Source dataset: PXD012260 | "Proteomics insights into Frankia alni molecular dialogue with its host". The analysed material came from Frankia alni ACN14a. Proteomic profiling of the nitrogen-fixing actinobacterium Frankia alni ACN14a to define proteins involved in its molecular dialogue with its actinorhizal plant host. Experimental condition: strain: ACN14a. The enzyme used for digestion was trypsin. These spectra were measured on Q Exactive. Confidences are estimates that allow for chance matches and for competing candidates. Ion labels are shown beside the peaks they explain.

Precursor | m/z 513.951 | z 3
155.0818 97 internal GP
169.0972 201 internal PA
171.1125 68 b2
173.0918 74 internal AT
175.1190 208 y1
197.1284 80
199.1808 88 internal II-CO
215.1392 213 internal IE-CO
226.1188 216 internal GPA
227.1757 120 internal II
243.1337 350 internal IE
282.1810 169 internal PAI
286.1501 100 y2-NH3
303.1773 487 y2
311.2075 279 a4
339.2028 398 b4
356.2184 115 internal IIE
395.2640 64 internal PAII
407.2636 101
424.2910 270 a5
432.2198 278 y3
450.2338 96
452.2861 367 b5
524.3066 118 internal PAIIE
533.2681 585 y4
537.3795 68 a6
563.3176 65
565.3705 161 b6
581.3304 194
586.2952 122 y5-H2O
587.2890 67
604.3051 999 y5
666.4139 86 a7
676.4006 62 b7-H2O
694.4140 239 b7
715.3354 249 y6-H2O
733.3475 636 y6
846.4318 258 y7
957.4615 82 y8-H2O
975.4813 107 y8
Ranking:
1. IGPAIIELEATEQR, probability 99%
Mods: none
Elemental formula: C67H114N18O23
Protein match: Enolase (eno, Q0RCG8)
Position in protein: 74-87
Organism: Frankia alni
Observed mass: 1538.831 Da
Order taken from the database: I1-G2, P3-A4